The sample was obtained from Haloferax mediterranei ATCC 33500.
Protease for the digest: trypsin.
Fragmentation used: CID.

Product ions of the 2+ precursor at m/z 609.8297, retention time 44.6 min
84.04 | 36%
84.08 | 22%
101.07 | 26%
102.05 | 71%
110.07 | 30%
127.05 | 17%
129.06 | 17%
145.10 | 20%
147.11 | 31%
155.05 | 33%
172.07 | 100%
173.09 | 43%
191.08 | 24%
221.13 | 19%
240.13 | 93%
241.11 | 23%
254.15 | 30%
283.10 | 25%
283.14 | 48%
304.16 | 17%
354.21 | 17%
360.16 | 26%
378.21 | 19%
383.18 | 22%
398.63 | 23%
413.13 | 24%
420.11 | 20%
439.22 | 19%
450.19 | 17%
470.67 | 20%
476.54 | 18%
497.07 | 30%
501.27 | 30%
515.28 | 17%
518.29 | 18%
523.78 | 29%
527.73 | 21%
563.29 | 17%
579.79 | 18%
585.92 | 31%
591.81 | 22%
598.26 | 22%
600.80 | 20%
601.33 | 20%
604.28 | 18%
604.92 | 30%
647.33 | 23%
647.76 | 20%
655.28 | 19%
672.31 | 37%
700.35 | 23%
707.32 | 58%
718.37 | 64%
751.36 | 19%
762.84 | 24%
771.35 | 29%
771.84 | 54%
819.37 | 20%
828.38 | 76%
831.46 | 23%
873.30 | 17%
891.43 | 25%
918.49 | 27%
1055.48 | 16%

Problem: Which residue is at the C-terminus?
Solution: Arginine, R.

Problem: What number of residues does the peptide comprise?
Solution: It has 11 residues.

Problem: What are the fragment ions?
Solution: y2 = 304.16 | y4 = 518.29 | y5 = 647.33 | y6 = 718.37 | y7 = 831.46 | y8 = 918.49 | y9(2+) = 523.78 | b5 = 501.27 | b3-18 = 283.14 | a2 = 145.10 | parent-18(2+) = 600.80 | immonium E-18 = 84.04 | immonium Q = 101.07 | immonium E = 102.05

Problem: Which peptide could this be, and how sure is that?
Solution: ATQSLAELTER, probability 0.90

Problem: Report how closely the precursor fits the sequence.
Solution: m/z calculated: 609.8199. Resulting error: +16.1 ppm.